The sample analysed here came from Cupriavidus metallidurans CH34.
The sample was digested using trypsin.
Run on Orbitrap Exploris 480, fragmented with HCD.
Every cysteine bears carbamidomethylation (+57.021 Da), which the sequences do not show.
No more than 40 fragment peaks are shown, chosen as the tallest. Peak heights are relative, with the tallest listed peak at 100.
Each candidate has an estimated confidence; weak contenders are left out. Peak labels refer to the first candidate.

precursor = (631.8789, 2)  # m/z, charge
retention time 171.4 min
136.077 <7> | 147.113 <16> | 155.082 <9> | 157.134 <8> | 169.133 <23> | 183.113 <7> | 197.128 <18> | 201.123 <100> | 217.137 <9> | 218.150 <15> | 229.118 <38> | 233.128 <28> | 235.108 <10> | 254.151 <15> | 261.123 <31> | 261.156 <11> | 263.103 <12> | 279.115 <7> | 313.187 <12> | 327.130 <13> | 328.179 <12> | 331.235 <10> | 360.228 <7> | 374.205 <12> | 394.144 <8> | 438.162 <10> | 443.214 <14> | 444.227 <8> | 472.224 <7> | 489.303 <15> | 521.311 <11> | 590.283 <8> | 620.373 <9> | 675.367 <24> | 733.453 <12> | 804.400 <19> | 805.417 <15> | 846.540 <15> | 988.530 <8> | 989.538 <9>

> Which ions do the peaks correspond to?
147.113 y1 +K | 261.156 y2 +N | 521.311 y4 +FL | 620.373 y5 +V | 733.453 y6 +I | 846.540 y7 +I | 254.151 b3 +GVP | 136.077 imm Y

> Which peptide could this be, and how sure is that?
GVPYIIVFLNK
Est. probability: 98%